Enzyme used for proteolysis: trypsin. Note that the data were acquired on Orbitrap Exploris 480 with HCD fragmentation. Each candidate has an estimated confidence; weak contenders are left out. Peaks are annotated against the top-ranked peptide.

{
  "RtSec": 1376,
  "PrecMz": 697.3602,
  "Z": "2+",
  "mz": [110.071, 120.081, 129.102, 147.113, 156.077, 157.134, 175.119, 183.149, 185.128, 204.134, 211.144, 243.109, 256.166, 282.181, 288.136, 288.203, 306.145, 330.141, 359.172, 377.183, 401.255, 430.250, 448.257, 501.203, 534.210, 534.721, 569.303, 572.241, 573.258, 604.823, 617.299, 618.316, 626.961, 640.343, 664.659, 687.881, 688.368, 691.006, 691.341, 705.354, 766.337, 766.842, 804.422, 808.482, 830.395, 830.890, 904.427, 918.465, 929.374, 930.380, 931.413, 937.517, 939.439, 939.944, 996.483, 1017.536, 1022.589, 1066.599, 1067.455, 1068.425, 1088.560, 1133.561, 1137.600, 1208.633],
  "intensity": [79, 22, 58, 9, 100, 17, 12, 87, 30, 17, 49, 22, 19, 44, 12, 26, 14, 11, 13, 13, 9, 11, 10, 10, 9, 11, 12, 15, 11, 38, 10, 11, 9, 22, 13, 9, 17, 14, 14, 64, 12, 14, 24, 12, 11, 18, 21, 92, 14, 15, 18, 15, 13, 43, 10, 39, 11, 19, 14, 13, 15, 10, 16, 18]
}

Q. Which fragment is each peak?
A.
ion	m/z
y_1	175.119
y_2	288.203
y_5	618.316
y_6	705.354
y_7	804.422
y_8	918.465
y_9	1017.536
y_10	1088.560
b_3	306.145
b_4	377.183
b_3-H2O	288.136
b_4-H2O	359.172
immonium F	120.081

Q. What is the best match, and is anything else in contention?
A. FGTAVNVSQSDIR (confidence 99%)

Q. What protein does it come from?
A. Zinc-dependent metalloprotease (Celly_0681, F0RBB3, Cellulophaga lytica), residues 771 to 783.

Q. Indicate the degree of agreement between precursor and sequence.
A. Referenced to the computed m/z of 697.3571, the error is +4.4 ppm.

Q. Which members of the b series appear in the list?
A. b3 and b4.